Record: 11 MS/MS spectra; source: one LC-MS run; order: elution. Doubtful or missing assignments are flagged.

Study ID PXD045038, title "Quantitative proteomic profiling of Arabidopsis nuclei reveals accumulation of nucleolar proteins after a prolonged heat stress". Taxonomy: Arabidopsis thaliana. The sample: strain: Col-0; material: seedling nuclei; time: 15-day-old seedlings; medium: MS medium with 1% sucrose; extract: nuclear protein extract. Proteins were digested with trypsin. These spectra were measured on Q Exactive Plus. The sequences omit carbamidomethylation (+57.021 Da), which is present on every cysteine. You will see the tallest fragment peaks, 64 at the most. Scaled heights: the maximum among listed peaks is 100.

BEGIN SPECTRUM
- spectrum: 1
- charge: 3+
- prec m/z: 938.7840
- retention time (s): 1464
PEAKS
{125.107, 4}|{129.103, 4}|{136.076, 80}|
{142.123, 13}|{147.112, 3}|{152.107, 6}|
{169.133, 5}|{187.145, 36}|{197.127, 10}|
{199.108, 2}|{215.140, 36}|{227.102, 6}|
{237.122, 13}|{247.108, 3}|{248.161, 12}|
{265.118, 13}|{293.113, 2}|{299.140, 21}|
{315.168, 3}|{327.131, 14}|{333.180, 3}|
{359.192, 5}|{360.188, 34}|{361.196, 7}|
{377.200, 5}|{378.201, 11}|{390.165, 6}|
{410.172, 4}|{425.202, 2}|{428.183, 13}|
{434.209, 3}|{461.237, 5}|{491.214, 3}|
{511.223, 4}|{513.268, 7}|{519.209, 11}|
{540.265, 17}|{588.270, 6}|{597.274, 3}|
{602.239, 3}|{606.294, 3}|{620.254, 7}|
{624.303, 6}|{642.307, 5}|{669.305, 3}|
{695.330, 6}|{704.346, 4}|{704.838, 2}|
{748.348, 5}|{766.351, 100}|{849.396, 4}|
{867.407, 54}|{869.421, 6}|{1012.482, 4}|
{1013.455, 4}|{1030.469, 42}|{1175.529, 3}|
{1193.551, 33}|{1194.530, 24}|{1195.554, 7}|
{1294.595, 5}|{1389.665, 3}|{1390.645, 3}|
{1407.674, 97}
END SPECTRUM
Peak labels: -
Proposed peptide: not identified

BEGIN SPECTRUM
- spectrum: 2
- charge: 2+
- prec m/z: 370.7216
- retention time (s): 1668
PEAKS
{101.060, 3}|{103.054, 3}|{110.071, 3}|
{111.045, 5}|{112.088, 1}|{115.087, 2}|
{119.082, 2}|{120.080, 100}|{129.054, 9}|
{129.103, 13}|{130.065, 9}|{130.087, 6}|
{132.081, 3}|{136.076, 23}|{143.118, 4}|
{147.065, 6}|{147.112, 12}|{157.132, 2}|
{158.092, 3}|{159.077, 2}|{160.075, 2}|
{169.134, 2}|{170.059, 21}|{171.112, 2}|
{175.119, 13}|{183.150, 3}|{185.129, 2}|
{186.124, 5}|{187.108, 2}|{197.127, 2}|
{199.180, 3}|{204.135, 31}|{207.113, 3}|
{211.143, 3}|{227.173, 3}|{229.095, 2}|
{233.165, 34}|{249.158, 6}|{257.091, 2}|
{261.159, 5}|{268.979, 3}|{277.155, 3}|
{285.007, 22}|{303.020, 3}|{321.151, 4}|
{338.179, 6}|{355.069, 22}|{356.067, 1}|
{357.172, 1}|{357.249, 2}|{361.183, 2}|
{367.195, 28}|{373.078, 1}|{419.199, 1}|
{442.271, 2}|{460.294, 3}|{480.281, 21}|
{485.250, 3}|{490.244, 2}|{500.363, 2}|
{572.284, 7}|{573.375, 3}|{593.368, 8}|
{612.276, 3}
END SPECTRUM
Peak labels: -
Proposed peptide: no peptide assigned

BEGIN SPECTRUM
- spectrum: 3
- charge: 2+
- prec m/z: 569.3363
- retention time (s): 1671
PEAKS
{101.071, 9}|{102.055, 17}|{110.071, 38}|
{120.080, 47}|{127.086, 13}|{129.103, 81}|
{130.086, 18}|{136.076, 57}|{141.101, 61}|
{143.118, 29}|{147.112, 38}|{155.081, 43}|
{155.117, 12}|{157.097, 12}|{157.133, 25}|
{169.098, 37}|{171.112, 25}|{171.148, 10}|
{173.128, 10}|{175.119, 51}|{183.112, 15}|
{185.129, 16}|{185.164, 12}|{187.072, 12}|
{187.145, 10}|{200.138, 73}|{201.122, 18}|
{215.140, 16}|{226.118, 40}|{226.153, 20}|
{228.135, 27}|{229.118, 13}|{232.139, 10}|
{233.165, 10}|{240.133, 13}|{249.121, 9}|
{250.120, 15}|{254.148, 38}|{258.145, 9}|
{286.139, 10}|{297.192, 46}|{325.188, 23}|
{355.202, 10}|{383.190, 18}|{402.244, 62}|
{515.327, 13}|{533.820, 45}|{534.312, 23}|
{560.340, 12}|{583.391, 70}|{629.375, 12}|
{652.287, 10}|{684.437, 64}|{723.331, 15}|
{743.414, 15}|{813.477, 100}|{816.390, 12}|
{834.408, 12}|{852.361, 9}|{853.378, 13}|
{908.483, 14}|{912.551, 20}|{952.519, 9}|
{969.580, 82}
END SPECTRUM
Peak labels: -
Proposed peptide: unidentified
Seems to contain ions of: EGVIQHSTINNLGIGR/3 at m/z 569.98, with y(1) (175.119); b(2) (187.072); y(2) (232.139); b(3) (286.139); y(4) (402.244); y(5) (515.327); y(6) (629.375); y(7) (743.414)

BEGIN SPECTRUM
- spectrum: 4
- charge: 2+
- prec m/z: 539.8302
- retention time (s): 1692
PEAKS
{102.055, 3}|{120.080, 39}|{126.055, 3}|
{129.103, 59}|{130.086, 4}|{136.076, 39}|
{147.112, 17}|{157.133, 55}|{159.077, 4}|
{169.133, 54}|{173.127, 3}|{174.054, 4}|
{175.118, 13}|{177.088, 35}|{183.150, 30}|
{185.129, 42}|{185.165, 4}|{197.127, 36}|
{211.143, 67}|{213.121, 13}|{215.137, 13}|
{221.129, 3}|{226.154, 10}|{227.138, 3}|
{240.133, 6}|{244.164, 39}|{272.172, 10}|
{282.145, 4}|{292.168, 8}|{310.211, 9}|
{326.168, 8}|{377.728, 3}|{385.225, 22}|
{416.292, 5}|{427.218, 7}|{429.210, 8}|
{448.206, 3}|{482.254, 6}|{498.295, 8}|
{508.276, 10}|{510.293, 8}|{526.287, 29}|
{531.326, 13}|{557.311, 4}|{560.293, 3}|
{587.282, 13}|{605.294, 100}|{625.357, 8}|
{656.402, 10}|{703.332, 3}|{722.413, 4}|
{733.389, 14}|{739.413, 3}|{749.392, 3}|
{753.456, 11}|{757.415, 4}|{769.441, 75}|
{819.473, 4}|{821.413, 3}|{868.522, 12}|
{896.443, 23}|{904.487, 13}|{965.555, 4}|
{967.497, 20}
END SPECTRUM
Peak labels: -
Proposed peptide: unassigned

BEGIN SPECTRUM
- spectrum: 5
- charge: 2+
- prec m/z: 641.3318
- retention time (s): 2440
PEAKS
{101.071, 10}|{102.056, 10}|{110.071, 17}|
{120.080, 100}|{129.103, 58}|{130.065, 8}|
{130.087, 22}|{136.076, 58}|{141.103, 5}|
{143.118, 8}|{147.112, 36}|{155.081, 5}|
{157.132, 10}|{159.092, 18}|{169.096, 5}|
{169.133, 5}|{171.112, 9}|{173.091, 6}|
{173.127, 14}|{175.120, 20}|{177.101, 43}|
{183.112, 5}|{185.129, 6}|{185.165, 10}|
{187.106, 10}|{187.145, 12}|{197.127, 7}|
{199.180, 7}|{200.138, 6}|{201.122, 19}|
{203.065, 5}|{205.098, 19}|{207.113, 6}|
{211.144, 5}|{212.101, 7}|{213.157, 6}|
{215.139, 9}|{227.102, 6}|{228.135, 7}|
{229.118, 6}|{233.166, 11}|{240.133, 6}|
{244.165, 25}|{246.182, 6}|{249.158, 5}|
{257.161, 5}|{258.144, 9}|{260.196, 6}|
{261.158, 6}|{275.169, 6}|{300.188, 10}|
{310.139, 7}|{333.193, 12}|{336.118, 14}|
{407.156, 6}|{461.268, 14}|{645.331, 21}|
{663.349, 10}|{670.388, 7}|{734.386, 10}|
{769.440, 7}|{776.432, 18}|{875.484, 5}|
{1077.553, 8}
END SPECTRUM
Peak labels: E immonium (102.056); F immonium (120.080); y(1)-H2O (129.103); y(1)-NH3 (130.087); y(1) (147.112); a(2) (177.101); b(2) (205.098); y(2) (260.196); b(4) (407.156); y(8) (875.484); y(10) (1077.553)
Proposed peptide: GFSDSVSEGRLK
ID confidence: very low

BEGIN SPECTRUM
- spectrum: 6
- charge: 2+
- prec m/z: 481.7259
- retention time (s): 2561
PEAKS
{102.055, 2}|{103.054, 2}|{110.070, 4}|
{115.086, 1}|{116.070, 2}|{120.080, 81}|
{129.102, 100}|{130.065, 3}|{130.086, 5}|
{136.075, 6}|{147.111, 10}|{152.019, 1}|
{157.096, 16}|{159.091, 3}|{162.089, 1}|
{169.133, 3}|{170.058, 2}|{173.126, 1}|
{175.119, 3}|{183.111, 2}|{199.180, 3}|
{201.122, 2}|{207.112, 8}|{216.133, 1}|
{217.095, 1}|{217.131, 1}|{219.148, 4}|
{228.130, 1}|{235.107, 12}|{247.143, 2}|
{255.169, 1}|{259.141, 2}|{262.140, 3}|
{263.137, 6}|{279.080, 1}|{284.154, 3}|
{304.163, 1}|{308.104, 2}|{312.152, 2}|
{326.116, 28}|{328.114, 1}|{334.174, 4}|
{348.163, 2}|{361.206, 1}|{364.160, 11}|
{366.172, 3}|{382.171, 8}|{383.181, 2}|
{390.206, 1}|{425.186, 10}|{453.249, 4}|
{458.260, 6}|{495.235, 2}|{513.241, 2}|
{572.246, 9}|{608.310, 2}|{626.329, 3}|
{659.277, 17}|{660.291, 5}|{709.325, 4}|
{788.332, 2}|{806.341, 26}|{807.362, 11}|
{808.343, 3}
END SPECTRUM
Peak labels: -
Proposed peptide: unknown

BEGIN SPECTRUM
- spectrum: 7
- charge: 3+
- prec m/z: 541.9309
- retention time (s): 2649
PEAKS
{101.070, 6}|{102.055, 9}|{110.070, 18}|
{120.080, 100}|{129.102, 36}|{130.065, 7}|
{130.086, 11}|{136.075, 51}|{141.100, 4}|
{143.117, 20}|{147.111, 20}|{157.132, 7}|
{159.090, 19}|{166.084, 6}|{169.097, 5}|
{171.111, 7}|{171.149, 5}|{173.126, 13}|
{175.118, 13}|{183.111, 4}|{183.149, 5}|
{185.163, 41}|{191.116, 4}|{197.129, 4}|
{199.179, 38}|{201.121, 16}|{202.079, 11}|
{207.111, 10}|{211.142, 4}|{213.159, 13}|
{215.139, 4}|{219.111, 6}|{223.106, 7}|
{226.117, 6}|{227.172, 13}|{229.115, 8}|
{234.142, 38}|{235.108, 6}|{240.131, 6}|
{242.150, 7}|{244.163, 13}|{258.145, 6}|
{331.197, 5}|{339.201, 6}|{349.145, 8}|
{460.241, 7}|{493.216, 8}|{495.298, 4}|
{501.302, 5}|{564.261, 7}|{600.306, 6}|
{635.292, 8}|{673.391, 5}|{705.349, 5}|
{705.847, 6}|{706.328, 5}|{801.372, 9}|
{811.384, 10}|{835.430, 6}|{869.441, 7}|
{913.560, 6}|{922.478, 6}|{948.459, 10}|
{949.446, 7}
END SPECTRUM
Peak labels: E immonium (102.055); y(1)-H2O (129.102); y(1)-NH3 (130.086); Y immonium (136.075); a(2) (141.100); y(1) (147.111); b(2) (169.097); b(5) (635.292); b(6) (706.328)
Proposed peptide: APYRM(ox)APAEMTELK
ID confidence: very low

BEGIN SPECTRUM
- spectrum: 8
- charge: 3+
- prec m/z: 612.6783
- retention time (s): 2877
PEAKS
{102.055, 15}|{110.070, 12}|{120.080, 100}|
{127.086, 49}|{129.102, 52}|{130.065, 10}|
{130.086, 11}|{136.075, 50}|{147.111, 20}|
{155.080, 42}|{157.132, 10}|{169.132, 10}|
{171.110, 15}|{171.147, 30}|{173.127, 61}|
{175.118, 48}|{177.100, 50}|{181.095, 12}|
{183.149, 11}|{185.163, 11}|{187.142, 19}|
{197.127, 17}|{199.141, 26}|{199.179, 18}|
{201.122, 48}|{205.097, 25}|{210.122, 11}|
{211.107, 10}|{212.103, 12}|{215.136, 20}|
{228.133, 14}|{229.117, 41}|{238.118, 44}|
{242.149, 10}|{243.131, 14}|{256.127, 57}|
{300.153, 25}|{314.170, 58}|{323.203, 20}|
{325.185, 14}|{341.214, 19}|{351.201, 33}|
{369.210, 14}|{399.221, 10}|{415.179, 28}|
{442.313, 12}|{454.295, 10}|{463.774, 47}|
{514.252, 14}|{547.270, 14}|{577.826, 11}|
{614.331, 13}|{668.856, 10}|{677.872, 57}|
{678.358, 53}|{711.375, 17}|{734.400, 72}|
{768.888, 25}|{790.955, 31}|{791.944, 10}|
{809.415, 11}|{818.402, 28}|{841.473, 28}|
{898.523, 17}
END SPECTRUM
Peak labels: -
Proposed peptide: no confident match

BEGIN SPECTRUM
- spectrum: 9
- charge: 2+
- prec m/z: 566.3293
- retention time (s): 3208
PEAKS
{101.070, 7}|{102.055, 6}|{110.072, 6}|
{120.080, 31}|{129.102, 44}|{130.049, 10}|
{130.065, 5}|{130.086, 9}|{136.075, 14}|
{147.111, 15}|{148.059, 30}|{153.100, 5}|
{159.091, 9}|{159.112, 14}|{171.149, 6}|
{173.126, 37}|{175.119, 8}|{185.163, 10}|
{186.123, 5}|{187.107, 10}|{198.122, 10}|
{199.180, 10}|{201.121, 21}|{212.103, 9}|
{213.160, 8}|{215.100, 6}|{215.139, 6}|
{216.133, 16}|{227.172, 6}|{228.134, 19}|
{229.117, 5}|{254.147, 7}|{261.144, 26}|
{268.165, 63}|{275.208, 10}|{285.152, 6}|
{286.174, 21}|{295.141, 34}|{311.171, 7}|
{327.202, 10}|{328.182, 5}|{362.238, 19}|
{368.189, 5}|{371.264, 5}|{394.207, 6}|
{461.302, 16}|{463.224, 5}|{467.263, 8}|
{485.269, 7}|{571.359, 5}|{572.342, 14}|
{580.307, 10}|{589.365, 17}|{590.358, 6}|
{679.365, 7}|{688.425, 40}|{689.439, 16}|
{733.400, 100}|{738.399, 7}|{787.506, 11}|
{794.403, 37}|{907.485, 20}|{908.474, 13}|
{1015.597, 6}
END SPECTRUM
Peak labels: -
Proposed peptide: no confident match

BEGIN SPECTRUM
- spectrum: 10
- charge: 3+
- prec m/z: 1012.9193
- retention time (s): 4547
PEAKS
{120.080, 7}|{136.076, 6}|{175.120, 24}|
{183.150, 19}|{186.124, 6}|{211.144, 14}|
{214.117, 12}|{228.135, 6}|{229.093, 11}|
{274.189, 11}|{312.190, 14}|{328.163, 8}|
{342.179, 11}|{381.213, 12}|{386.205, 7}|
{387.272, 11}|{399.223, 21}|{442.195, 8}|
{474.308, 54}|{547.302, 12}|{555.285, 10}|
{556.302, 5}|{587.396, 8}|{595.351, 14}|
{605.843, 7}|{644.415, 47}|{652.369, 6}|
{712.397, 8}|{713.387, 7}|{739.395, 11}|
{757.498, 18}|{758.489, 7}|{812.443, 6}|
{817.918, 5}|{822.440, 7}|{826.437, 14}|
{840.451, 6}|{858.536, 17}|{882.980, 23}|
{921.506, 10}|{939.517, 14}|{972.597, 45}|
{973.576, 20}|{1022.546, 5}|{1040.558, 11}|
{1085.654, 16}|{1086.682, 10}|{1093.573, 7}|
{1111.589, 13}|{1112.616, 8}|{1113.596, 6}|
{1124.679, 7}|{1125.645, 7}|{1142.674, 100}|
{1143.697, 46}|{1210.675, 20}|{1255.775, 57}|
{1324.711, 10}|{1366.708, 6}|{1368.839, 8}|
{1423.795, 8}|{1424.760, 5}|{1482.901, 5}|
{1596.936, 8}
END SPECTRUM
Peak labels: -
Proposed peptide: no peptide assigned

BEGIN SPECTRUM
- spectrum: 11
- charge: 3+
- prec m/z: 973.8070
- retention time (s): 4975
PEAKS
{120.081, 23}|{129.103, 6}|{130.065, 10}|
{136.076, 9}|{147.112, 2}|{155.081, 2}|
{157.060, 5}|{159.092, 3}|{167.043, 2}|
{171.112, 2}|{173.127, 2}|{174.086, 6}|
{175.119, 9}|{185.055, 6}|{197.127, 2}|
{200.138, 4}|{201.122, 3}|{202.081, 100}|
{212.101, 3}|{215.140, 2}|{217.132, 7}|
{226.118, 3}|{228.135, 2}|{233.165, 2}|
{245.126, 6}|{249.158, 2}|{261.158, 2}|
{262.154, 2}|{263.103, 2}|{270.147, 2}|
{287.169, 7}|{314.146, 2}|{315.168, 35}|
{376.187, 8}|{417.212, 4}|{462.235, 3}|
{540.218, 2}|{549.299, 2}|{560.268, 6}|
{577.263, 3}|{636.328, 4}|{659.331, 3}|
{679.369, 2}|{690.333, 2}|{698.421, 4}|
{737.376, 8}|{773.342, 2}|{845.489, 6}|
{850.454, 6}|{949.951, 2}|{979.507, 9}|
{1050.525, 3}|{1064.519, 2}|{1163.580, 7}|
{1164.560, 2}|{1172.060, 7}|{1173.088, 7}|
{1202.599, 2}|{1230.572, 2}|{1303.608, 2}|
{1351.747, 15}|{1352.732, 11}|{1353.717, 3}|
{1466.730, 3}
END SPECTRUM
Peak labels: -
Proposed peptide: no reliable match